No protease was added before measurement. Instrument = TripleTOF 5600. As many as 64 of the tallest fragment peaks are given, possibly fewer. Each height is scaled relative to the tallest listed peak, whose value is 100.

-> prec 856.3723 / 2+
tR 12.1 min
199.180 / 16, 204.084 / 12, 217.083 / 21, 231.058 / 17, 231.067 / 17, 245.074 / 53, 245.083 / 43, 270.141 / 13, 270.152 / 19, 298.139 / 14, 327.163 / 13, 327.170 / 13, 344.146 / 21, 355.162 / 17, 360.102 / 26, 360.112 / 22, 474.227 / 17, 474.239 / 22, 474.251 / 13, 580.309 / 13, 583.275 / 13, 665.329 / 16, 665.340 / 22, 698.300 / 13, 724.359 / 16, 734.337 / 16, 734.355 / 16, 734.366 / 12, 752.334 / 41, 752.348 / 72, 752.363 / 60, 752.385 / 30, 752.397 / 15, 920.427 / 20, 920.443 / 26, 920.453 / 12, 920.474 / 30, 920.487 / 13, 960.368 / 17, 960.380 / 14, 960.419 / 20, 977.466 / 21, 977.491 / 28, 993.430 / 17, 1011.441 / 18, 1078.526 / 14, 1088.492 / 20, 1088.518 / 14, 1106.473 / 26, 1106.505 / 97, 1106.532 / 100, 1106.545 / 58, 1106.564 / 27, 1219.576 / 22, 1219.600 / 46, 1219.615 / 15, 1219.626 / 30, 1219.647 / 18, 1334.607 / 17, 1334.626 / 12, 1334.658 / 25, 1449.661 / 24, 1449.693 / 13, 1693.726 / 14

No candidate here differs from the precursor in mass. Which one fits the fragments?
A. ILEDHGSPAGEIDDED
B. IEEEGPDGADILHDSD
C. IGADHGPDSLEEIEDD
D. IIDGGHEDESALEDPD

Candidate A, ILEDHGSPAGEIDDED.

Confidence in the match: confident, 99%
Annotated peaks: 960.380: y9, 665.329: b6, 752.363: b7, 920.443: b9, 977.466: b10, 1106.505: b11, 1219.600: b12, 1334.626: b13, 1449.661: b14, 245.074: y2-H2O, 360.102: y3-H2O, 734.355: b7-H2O, 1088.492: b11-H2O, 199.180: a2, 1078.526: a11, 344.146: int(IDD), 355.162: int(PAGE), 583.275: int(PAGEID)